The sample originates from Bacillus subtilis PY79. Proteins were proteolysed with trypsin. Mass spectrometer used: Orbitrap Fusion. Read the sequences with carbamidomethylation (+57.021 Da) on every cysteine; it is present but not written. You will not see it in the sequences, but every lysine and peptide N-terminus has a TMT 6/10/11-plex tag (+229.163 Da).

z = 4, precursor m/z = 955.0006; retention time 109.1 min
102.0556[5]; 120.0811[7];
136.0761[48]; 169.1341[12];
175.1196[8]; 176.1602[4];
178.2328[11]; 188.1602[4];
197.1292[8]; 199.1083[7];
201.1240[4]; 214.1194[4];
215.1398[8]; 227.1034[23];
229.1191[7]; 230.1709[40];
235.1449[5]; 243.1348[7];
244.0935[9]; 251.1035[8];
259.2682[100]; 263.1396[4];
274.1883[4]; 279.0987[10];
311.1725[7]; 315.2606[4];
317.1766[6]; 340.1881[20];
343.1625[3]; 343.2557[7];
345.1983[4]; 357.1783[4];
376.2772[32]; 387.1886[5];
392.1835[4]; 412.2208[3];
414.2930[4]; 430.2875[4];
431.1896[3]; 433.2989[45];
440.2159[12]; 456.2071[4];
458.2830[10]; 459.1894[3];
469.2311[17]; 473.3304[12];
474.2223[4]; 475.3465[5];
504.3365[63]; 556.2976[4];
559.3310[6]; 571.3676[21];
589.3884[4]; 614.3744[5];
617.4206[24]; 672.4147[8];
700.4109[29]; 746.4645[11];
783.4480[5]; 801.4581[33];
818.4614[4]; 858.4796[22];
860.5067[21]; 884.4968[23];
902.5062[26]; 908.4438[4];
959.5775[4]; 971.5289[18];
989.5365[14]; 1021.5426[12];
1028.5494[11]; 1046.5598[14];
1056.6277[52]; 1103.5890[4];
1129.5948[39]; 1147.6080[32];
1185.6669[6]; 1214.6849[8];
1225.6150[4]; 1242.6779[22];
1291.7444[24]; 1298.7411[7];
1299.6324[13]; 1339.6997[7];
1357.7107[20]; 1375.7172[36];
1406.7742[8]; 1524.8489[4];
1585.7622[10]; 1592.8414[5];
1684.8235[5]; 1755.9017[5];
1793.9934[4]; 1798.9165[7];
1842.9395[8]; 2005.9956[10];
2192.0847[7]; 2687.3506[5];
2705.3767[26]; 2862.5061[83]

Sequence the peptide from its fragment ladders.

The precursor has m/z 955.0006 and charge 4+, which gives a neutral mass of 3815.973 Da.

y series from the C-terminal end, starting value H2O + H+ (19.018):
y1 376.2772: +357.2594 = K(+229.16)
y2 433.2989: +57.0217 = G
y3 504.3365: +71.0376 = A
y4 617.4206: +113.0841 = L/I
y5 746.4645: +129.0439 = E
y6 860.5067: +114.0422 = N
y7 959.5775: +99.0708 = V
y8 1056.6277: +97.0502 = P
y9 1185.6669: +129.0392 = E
y 1524.8489: +339.1820 = a stretch that the mass alone does not identify
Step from the last y ion to MH+: 2292.13 = a stretch that the mass alone does not identify

b ions: N-terminus first, starting mass one proton (1.007):
b1 345.1983: +344.1910 = D with the terminal +229.16
b2 458.2830: +113.0847 = L/I
b3 571.3676: +113.0846 = L/I
b4 700.4109: +129.0433 = E
b5 801.4581: +101.0472 = T
b6 902.5062: +101.0481 = T
b7 989.5365: +87.0303 = S
b8 1046.5598: +57.0233 = G
b9 1147.6080: +101.0482 = T
b11 1375.7172: +228.1092 = a gap, perhaps D + L/I, or E + V, or M + P

From b 1375.7172, y 1524.8489 and the neutral mass: 917.42 = a stretch that the mass alone does not identify

What the steps support is DLLETTSGT<228.1092><917.42><339.1820>EPVNELAGK; they leave the rest open. L = Leu or Ile.

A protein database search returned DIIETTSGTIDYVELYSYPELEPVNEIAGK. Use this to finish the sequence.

ID weighs 228.111, for the gap of 228.1092.
YVELYSY weighs 917.417, for the gap of 917.42.
PEL weighs 339.179, for the gap of 339.1820.
Whole peptide: calculated 3815.965 Da, measured 3815.973.

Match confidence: 99%
Labelled peaks: y1 +K 376.2772, y2 +G 433.2989, y3 +A 504.3365, y4 +I 617.4206, y5 +E 746.4645, y6 +N 860.5067, y7 +V 959.5775, y8 +P 1056.6277, y9 +E 1185.6669, y12 +PEL 1524.8489, b1 +D 345.1983, b2 +I 458.2830, b3 +I 571.3676, b4 +E 700.4109, b5 +T 801.4581, b6 +T 902.5062, b7 +S 989.5365, b8 +G 1046.5598, b9 +T 1147.6080, b11 +ID 1375.7172, b5-H2O 783.4480, b6-H2O 884.4968, b7-H2O 971.5289, b8-H2O 1028.5494, b9-H2O 1129.5948, b10-H2O 1242.6779, b11-H2O 1357.7107, a2 430.2875, a4 672.4147, internal PV-CO 169.1341, internal PV 197.1292, internal PE-CO 199.1083, internal ID-CO 201.1240, internal VN 214.1194, internal TI 215.1398, internal PE 227.1034, internal ID 229.1191, internal YV-CO 235.1449, internal IE 243.1348, internal NE 244.0935, internal YS 251.1035, internal YV 263.1396, internal DY 279.0987, internal PVN 311.1725, internal PEL 340.1881, internal VNE 343.1625, internal NEI 357.1783, internal GTID 387.1886, internal IDY 392.1835, internal EPVN 440.2159, internal PELE 469.2311, E immonium 102.0556, Y immonium 136.0761, intact tag 230.1709